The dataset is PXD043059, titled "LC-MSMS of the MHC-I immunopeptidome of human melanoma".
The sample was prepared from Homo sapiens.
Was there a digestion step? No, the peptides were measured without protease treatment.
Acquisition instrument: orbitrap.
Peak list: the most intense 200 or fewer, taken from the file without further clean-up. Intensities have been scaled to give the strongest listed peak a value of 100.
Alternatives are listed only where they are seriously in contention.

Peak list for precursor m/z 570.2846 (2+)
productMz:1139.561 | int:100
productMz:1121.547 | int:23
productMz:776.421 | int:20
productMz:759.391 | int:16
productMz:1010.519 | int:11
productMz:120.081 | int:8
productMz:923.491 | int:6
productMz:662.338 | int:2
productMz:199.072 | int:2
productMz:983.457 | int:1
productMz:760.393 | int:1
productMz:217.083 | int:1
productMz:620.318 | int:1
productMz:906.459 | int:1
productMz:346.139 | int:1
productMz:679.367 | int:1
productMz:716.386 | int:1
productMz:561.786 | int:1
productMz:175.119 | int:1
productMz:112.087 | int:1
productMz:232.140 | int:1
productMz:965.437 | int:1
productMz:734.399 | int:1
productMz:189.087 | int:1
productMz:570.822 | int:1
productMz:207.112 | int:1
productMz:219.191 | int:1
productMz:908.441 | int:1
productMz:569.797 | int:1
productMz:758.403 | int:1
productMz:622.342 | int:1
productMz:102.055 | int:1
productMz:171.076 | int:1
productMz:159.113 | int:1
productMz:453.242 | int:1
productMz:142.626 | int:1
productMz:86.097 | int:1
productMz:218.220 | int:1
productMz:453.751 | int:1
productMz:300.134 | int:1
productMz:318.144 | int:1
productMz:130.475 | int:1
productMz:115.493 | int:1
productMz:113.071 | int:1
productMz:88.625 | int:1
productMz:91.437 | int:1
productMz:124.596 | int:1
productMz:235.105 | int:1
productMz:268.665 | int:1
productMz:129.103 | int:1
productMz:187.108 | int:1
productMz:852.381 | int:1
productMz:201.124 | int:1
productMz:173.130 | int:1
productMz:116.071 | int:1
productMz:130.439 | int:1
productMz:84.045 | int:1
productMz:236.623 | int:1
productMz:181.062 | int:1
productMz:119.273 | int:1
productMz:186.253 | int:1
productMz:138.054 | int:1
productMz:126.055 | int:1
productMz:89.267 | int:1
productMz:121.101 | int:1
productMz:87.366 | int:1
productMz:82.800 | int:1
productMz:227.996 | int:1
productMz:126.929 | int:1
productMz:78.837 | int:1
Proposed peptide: ESFPGSFRGR
Estimated probability: 90%
Close rivals: -
Theoretical neutral mass: 1138.5520 Da; Precursor mass error: +2.4 ppm; Cleavages seen: 7 of 9; Residues the ladder does not order: S6-R8
Peak identities: 84.05 (imm E-H2O), 102.06 (a1), 112.09 (imm R-NH3), 120.08 (imm F), 175.12 (y1), 189.09 (a2), 199.07 (b2-H2O), 217.08 (b2), 232.14 (y2), 346.14 (b3-H2O), 453.24 (y8-H2O^2), 622.34 (y5), 662.34 (y6-NH3), 679.37 (y6), 758.40 (y7-H2O), 759.39 (y7-NH3), 760.39 (y7-NH3+i), 776.42 (y7), 906.46 (y8-NH3), 908.44 (b8), 923.49 (y8), 1010.52 (y9), 1139.56 (precursor)